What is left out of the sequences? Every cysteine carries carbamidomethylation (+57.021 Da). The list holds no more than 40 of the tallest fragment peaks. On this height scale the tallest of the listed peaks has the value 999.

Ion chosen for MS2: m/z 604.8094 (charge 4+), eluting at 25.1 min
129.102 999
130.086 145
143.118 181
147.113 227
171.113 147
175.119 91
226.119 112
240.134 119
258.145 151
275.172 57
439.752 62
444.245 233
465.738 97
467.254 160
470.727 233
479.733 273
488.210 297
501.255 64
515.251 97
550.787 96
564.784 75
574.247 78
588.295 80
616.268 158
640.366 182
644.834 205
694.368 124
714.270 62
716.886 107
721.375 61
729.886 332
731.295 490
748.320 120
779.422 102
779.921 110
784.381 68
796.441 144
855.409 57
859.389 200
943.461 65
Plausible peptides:
- SREDQDKVAVLSQNRTENAQK (prob. 99%)
Modifications: none
Theoretical neutral mass: 2415.2102 Da
Share of listed intensity explained: 73%
Source protein: Acetyl-CoA acetyltransferase, cytosolic (ACAT2, Q9BWD1)
Position in protein: 174-194
Measured neutral mass: 2415.208 Da
Stretches of unproven order: S1-D4, S12-A19
Peaks accounted for: 129.102 = y1-H2O | 731.295 = b6 | 729.886 = y13^2 | 488.210 = b4 | 479.733 = b8^2 | 470.727 = b8-H2O^2 | 147.113 = y1 | 644.834 = y11^2 | 859.389 = b7 | 143.118 = VA-CO internal | 616.268 = b5 | 258.145 = y2-NH3 | 171.113 = VA internal | 130.086 = y1-NH3 | 694.368 = y12^2 | 779.921 = y14^2 iso1 | 779.422 = y14^2 | 515.251 = b9^2 | 588.295 = y10^2 | 564.784 = b10^2 | 943.461 = y8-NH3 | 714.270 = b6-NH3 | 721.375 = y13-NH3^2 | 275.172 = y2

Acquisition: Organism: Homo sapiens. Fragmentation mode: HCD.